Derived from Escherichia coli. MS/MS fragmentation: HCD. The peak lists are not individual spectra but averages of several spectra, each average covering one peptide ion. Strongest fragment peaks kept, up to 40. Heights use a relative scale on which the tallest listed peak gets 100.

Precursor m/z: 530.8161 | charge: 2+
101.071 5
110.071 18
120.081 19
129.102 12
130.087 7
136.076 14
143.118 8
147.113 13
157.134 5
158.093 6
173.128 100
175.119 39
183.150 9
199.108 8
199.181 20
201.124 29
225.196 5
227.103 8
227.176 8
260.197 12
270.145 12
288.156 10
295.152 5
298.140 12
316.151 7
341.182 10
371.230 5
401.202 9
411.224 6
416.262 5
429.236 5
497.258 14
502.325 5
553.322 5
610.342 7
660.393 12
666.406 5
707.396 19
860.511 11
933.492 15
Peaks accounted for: y1 +K at 147.11, y2 +I at 260.20, y4 +LE at 502.33, y6 +SA at 660.39, y8 +SL at 860.51, b2 +SL at 201.12, b3 +S at 288.16, y1-H2O at 129.10, y1-NH3 at 130.09, y3-H2O at 371.23, b3-H2O at 270.15, a2 at 173.13, int(SALE) at 401.20
Peptide candidates:
- SLSLSALEIK | 99%
Mods: none
Elemental formula: C47H85N11O16
Calculated mass: 1059.6176 Da
Explained intensity: 45%
Backbone bonds with an ion: 6 of 9
Stretches of unproven order: S1-L2, S5-A6, L7-E8